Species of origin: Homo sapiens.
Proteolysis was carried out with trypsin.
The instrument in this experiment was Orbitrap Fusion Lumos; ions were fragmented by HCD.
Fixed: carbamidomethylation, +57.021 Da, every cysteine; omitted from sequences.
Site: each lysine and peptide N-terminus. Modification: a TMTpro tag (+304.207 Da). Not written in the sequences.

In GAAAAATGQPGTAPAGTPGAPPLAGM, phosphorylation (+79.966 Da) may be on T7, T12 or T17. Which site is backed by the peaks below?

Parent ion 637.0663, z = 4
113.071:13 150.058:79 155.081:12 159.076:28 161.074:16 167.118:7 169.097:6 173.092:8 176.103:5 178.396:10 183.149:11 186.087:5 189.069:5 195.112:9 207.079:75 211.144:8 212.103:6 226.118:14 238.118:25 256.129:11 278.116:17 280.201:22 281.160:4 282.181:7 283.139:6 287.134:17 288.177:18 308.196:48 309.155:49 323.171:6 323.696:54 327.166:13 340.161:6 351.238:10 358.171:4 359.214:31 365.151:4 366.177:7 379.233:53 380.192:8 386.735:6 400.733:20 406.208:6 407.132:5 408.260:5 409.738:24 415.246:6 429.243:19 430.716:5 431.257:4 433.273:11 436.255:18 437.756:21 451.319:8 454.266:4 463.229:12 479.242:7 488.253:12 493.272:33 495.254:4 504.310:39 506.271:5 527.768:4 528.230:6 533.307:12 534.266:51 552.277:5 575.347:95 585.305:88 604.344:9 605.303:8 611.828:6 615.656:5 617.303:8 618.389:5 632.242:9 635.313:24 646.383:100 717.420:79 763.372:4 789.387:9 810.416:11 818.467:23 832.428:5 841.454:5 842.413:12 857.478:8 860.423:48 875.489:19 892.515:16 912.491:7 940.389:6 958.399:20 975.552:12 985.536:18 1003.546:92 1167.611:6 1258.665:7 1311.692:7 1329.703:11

T17, not T12, is consistent with b12 at 1258.665 and b13 at 1329.703. A modification at T17 accounts for b7 at 818.467, b8 at 875.489 and b9 at 1003.546, whereas one at T7 does not. Modified at T17: GAAAAATGQPGTAPAGT(ph)PGAPPLAGM.

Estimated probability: 98%
Fragment assignments: 646.38 b5, 575.35 b4, 1003.55 b9, 585.31 y6, 150.06 y1, 717.42 b6, 207.08 y2, 379.23 internal-APPL, 308.20 internal-PPL, 504.31 b3, 159.08 internal-TG, 238.12 internal-PGT-H2O, 818.47 b7, 875.49 b8, 436.26 internal-PPLAG, 985.54 b9-H2O, 278.12 y3, 287.13 internal-TGQ, 226.12 internal-QP, 327.17 internal-PGTA, 975.55 a9, 488.25 y5, 533.31 internal-PGAPPL, 155.08 internal-PG, 183.15 internal-PL-CO, 810.42 y9, 433.27 b2, 256.13 internal-PGT, 1329.70 b13, 195.11 internal-PP, 211.14 internal-PL, 173.09 internal-AT, 857.48 b8-H2O, 1311.69 b13-H2O, 282.18 internal-PLA, 167.12 internal-PP-CO, 1258.67 b12, 323.17 internal-PGAP, 169.10 internal-AP, 283.14 internal-GQP, 340.16 internal-GQPG, 407.13 internal-PAGT(ph), 186.09 internal-GQ, 189.07 y2-H2O, 618.39 a5, 358.17 internal-ATGQ, 495.25 internal-PGTAPA